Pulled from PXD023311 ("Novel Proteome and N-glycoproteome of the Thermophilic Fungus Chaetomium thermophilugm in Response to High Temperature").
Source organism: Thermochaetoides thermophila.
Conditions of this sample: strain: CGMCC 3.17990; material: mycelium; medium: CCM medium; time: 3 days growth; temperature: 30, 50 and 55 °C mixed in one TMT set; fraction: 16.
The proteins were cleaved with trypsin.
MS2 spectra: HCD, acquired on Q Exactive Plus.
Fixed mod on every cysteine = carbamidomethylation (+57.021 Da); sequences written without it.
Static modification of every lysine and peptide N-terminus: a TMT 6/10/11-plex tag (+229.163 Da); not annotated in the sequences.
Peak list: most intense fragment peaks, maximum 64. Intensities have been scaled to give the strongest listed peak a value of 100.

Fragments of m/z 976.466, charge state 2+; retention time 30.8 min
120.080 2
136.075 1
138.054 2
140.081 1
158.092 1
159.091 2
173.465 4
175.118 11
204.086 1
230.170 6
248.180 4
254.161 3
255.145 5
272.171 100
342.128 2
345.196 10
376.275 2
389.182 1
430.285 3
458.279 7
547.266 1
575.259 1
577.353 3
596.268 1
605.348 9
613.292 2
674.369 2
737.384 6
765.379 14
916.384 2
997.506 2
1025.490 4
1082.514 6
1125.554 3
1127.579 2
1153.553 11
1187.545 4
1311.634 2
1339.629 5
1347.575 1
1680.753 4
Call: DLFCPYGAWPEDPR
Chance of being right: 99%
Modified residues: only the fixed ones
Bond coverage: 10 of 13
Organism: Chaetomium thermophilum
Residues whose order the peaks leave open: P5-Y6, P10-D12
What each peak is: {"175.118": "y1", "272.171": "y2", "613.292": "y5", "1187.545": "y10", "1347.575": "y11", "345.196": "b1", "458.279": "b2", "605.348": "b3", "765.379": "b4", "1025.490": "b6", "1082.514": "b7", "1153.553": "b8", "1339.629": "b9", "1680.753": "b12", "158.092": "y1-NH3", "254.161": "y2-H2O", "255.145": "y2-NH3", "596.268": "y5-NH3", "430.285": "a2", "577.353": "a3", "737.384": "a4", "1125.554": "a8", "1311.634": "a9", "342.128": "internal PED", "389.182": "internal PYGA", "575.259": "internal PYGAW", "120.080": "imm(F)", "136.075": "imm(Y)", "159.091": "imm(W)", "230.170": "intact tag"}